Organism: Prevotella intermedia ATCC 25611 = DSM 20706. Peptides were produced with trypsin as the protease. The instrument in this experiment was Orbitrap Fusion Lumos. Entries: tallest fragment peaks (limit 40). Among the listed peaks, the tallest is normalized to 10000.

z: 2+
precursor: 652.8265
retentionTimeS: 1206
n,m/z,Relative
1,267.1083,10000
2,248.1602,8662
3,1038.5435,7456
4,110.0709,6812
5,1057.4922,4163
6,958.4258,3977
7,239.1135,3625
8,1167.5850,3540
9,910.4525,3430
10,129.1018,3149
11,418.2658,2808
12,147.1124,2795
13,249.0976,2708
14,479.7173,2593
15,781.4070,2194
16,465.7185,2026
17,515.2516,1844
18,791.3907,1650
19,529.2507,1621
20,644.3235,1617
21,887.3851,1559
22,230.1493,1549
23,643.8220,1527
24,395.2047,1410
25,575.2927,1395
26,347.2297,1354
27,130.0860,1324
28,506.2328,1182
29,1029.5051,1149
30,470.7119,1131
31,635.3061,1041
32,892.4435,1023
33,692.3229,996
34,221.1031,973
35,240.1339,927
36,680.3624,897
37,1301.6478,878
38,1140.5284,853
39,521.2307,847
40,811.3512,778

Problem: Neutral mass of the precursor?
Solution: Evaluating 2 × (m/z − 1.00728) gives 1303.638 Da.

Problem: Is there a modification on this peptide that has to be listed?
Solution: None.

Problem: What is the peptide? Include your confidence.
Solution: HEKETFDAVTK
Posterior probability: 0.99
Could also be: none

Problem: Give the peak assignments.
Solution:
147.1124: y1
248.1602: y2
347.2297: y3
418.2658: y4
680.3624: y6
781.4070: y7
910.4525: y8
1038.5435: y9
1167.5850: y10
267.1083: b2
395.2047: b3
887.3851: b7
958.4258: b8
479.7173: b8^2+
1057.4922: b9
529.2507: b9^2+
129.1018: y1-H2O
130.0860: y1-NH3
230.1493: y2-H2O
892.4435: y8-H2O
575.2927: y10-H2O^2+
249.0976: b2-H2O
506.2328: b4-H2O
470.7119: b8-H2O^2+
1140.5284: b10-H2O
239.1135: a2
1029.5051: a9
643.8220: p-H2O^2+
110.0709: H immonium
644.3235: p-H2O^2+ M+1

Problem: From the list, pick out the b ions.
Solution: b2, b3, b7, b8 and b9.

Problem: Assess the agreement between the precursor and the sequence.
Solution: The expected m/z is 652.8277, making the error -1.8 ppm.

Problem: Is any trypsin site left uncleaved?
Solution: The missed-cleavage count is 1, with no cut after K3.